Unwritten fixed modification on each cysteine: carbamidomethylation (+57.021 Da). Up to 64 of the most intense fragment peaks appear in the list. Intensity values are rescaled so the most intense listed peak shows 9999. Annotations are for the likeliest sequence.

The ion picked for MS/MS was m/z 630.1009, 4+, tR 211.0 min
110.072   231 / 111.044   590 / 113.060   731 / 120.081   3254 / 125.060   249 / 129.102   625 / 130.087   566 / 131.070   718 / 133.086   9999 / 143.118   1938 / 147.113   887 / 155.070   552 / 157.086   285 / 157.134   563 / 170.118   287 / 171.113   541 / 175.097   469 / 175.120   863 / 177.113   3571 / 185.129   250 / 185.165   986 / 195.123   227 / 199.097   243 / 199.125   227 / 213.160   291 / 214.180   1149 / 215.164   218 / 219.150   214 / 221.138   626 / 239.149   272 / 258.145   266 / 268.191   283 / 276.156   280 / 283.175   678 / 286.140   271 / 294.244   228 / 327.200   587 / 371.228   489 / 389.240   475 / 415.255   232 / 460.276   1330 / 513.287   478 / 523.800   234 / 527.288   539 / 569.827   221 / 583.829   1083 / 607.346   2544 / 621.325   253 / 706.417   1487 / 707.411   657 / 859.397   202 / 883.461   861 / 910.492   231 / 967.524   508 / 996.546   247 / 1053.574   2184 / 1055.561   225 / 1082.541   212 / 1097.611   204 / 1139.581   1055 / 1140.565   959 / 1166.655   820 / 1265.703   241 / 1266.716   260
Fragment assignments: 147.113 [y1], 276.156 [y2], 389.240 [y3], 195.123 [y3++], 460.276 [y4], 607.346 [y5], 706.417 [y6], 910.492 [y8], 967.524 [y9], 1082.541 [y10], 1139.581 [y11], 171.113 [b2], 1053.574 [b10], 527.288 [b10++], 1166.655 [b11], 583.829 [b11++], 129.102 [y1-H2O], 130.087 [y1-NH3], 258.145 [y2-H2O], 371.228 [y3-H2O], 143.118 [a2], 157.134 [internal-AL-CO], 185.129 [internal-AL], 185.165 [internal-IV-CO], 213.160 [internal-IV], 286.140 [internal-IGD], 120.081 [imm(F)]
Best hit: GILERLNAGEIVIGDGGFVFALEK
Est. probability: 99%
Elemental formula: C115H185N29O34; Mass error: +4.2 ppm; Share of listed intensity explained: 46%; Bonds covered: 13 of 23; Species: Homo sapiens; Neutral mass: 2516.374 Da; Order taken from the database: G1-I2, L3-E10, V12-I13, G17-F18

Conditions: Sample from Homo sapiens. Sample conditions: method: Q Exactive, LC-MS/MS. Proteins were cut into peptides with trypsin. Fragmentation technique: HCD.